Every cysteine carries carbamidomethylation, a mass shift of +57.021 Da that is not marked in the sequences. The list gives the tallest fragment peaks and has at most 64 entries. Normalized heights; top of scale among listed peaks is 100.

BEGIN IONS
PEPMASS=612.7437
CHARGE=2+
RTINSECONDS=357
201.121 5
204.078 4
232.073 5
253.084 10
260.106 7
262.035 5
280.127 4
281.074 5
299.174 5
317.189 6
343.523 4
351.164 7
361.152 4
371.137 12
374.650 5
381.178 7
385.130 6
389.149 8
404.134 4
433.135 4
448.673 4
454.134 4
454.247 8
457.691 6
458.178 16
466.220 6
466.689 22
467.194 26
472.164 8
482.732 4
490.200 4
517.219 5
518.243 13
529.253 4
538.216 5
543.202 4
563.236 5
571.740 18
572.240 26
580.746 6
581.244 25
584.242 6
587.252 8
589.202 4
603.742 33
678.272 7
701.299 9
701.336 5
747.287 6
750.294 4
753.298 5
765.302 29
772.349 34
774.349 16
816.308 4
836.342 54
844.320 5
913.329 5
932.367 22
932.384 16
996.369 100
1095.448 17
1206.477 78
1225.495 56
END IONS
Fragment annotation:
| m/z | ion |
|---|---|
| 381.178 | y3 +SM[+15.9949]K |
| 518.243 | y4 +H |
| 678.272 | y5 +C |
| 765.302 | y6 +S |
| 836.342 | y7 +A |
| 996.369 | y8 +C |
| 1095.448 | y9 +V |
| 389.149 | b3 +EVC |
| 844.320 | b7 |
| 747.287 | y6-H2O |
| 371.137 | b3-H2O |
| 913.329 | b8-H2O |
| 201.121 | a2 |
| 361.152 | a3 |
| 580.746 | parent-CH4SO²⁺ |
| 603.742 | parent-H2O²⁺ |
| 385.130 | internal SCH |
| 472.164 | internal SCHS |
Proposed sequence: EVCASCHSM[+15.9949]K
P(correct): 99%
Other candidates: nothing close
Theoretical neutral mass: 1223.4733 Da
Precursor error: -0.4 ppm
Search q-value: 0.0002
Observed mass: 1223.473 Da
Order not fixed by the main ion series: S8-K10

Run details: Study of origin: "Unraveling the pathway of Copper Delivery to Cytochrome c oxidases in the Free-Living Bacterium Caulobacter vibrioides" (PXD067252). The sample originates from Caulobacter vibrioides NA1000. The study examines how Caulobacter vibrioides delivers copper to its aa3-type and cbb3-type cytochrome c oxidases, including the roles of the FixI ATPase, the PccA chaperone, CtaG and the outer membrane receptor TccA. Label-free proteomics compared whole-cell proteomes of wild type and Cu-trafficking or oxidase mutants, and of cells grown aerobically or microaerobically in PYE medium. Washed cell pellets lysed by pressure disruption with 0.01% SDS; FASP with DTT/iodoacetamide and overnight trypsin digestion; nanoElute C18 25 cm nano-LC coupled to timsTOF Pro, DDA-PASEF, Mascot search. Experimental condition: strain: NA1000; material: whole cells. The proteins were cleaved with trypsin. Instrument for these spectra: timsTOF Pro.